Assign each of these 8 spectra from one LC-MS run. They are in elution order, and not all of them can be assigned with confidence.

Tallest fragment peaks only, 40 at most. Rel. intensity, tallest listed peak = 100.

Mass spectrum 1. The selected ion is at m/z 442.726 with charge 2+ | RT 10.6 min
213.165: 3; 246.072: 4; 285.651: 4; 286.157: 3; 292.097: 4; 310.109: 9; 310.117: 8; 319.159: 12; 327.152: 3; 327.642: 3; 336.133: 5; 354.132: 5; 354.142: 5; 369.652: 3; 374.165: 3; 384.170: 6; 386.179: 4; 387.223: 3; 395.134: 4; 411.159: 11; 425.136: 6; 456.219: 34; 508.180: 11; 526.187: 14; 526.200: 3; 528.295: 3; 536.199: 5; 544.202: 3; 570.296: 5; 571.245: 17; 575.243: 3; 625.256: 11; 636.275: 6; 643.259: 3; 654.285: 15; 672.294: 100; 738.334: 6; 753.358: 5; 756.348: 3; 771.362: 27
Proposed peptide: LVTDHGDK (prob. 99%)
PTMs: none
Taxon: Caulobacter vibrioides
Measured neutral mass: 883.437 Da
Assignments: 672.294: y6, 456.219: y4, 771.362: y7, 571.245: y5, 654.285: y6-H2O, 319.159: y3, 411.159: internal TDHG, 310.117: internal DHG, 738.334: b7, 354.142: internal TDH, 753.358: y7-H2O, 386.179: y7²⁺, 327.642: y6-H2O²⁺

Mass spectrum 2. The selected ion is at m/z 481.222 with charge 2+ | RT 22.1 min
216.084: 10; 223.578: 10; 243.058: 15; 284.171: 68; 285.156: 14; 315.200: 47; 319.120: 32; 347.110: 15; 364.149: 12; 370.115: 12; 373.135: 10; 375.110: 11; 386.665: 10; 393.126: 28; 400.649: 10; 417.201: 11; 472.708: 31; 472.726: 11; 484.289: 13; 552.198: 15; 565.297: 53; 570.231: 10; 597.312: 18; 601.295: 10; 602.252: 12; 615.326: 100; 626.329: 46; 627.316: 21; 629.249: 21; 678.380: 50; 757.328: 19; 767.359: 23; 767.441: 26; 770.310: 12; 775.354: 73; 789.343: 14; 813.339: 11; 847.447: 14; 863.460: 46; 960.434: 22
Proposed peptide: WC(+57.02)MTVHK (prob. 95%)
PTMs: carbamidomethylation on C2
Taxon: Caulobacter vibrioides
Measured neutral mass: 960.429 Da
Assignments: 615.326: y5, 775.354: y6, 284.171: y2, 319.120: a2, 472.708: p-NH3²⁺, 393.126: internal C(+57.02)MT, 597.312: y5-H2O, 347.110: b2, 484.289: y4
Probable second peptide in the scan: VGQISYPAK (2+, m/z 481.77): 285.156: b3, 315.200: y3, 565.297: y5, 678.380: y6, 863.460: y8

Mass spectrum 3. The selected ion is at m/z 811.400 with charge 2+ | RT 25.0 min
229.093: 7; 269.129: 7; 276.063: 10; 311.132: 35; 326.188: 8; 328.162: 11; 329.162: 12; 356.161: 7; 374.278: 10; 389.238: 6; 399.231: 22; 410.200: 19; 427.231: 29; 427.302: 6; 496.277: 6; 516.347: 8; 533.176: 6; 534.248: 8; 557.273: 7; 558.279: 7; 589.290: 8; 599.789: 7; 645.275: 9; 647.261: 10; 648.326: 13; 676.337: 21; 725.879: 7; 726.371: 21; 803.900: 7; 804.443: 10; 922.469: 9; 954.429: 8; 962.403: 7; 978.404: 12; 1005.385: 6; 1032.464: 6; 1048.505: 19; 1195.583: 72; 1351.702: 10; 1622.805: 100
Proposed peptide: GNVGVFEDC(+57.02)QAAVKK (prob. 99%)
PTMs: carbamidomethylation on C9
Taxon: Caulobacter vibrioides
Measured neutral mass: 1620.785 Da
Assignments: 1195.583: y10, 311.132: b4-NH3, 427.231: b5, 676.337: y12²⁺, 410.200: b5-NH3, 1048.505: y9, 978.404: b9, 328.162: b4, 804.443: y7, 374.278: y3, 589.290: y10-H2O²⁺, 516.347: y5, 725.879: y13²⁺, 557.273: b6-NH3, 427.302: y4-H2O

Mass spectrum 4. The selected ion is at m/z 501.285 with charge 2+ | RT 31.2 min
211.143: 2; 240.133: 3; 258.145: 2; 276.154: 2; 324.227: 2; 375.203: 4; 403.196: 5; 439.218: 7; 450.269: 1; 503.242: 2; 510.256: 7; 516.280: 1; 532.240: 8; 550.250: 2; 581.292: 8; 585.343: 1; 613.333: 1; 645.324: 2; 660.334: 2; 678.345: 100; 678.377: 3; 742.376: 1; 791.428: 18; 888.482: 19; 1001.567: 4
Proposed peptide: LPLPAAYEK (prob. 99%)
PTMs: none
Taxon: Caulobacter vibrioides
Measured neutral mass: 1000.555 Da
Assignments: 678.345: y6, 888.482: y8, 791.428: y7, 581.292: y5, 532.240: internal PAAYE, 510.256: y4, 439.218: y3, 403.196: internal PAAY, 1001.567: p, 240.133: internal PAA, 660.334: y6-H2O, 211.143: b2, 276.154: y2, 324.227: b3, 258.145: y2-H2O, 613.333: internal PLPAAY, 450.269: internal PLPAA

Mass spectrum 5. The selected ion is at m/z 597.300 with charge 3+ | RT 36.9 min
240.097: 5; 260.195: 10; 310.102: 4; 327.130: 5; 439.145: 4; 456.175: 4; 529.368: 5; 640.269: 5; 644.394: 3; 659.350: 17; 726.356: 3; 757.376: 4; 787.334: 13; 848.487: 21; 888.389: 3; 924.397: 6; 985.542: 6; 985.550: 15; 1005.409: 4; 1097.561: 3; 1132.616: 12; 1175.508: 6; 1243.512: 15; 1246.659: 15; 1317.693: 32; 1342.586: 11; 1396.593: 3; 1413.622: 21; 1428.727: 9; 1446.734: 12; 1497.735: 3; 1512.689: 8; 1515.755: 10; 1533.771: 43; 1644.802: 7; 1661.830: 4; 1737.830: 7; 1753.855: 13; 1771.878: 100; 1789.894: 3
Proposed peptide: QQSEANFHGFDVAVLK (prob. 99%)
PTMs: none
Taxon: Caulobacter vibrioides
Measured neutral mass: 1788.878 Da
Assignments: 1533.771: y14, 1317.693: y12, 1413.622: b13-H2O, 848.487: y8, 659.350: y12²⁺, 1243.512: b11-H2O, 985.550: y9, 1246.659: y11, 787.334: b7-H2O, 1446.734: y13, 1132.616: y10, 1342.586: b12-H2O, 260.195: y2, 1515.755: y14-H2O, 1428.727: y13-H2O, 1512.689: b14-H2O, 1644.802: y15-NH3, 924.397: b8-H2O, 327.130: b3-NH3, 240.097: b2-NH3, 529.368: y5, 640.269: b6-H2O, 456.175: b4-NH3, 1661.830: y15, 1789.894: p, 644.394: y6

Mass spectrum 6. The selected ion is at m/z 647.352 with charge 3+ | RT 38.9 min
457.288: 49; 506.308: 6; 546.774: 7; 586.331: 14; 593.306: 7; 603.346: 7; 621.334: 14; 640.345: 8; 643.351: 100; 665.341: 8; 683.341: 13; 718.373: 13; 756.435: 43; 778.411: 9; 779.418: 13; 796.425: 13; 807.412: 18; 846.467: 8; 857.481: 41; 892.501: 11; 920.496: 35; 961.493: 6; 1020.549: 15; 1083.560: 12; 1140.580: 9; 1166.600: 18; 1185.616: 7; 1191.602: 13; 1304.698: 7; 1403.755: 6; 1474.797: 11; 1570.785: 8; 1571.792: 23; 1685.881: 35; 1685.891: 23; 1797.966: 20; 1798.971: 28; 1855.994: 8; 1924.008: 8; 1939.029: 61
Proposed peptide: AAIIHDWLYTIGEPGKR (prob. 99%)
PTMs: none
Taxon: Caulobacter vibrioides
Measured neutral mass: 1939.034 Da
Assignments: 643.351: y6, 457.288: y4, 756.435: y7, 857.481: y8, 920.496: b8, 1798.971: y15 M+1, 1571.792: y13, 1797.966: y15, 807.412: b7, 1166.600: b10-H2O, 1020.549: y9, 586.331: y5, 621.334: b6, 779.418: a7, 1083.560: b9, 892.501: a8, 640.345: b11-H2O²⁺, 506.308: b5

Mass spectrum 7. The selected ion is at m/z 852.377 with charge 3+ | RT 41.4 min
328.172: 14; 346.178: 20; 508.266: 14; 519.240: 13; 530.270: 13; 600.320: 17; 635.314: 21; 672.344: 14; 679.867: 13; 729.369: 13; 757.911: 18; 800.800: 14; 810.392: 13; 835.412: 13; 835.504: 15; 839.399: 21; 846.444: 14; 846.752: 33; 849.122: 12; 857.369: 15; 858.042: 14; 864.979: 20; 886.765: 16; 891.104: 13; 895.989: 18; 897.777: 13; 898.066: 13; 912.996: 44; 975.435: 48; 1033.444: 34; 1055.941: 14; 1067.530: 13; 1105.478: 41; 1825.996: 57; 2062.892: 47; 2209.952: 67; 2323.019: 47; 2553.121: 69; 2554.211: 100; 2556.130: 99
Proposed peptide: MTLFDSPDFEGHEGVHAFFDEK (prob. 60%)
Measured neutral mass: 2554.109 Da
Assignments: 2209.952: y19, 2062.892: y18, 2323.019: y20, 1105.478: y19²⁺, 346.178: b3, 328.172: b3-H2O

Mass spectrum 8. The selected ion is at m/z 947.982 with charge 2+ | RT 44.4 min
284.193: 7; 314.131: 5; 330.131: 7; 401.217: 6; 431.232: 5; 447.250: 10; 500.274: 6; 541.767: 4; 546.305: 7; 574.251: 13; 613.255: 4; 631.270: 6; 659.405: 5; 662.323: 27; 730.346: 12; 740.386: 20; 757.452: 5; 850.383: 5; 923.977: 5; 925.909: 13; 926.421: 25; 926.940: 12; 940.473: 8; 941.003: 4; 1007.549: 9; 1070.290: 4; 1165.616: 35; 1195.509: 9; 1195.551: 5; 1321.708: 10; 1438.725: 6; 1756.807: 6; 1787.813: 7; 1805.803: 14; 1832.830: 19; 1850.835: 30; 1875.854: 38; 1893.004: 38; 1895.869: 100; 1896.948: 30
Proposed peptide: MAEELGVSASYLNLLER (prob. 90%)
PTMs: none
Taxon: Caulobacter vibrioides
Measured neutral mass: 1893.949 Da
Assignments: 1165.616: y10, 574.251: b5, 730.346: b7, 1321.708: y12, 1007.549: y8, 631.270: b6, 757.452: y6, 613.255: b6-H2O

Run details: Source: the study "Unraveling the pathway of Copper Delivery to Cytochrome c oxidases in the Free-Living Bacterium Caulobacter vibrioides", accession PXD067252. Organism: Caulobacter vibrioides NA1000. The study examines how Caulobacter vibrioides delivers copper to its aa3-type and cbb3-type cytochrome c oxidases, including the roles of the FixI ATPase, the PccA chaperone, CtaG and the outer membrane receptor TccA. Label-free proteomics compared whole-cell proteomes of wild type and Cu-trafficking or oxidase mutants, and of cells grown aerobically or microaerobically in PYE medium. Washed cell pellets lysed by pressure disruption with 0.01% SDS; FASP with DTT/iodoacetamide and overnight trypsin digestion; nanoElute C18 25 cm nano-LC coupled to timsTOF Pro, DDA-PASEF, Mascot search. Conditions of this sample: strain: NA1000; material: whole cells. Cleavage enzyme: trypsin. Instrument of acquisition: timsTOF Pro.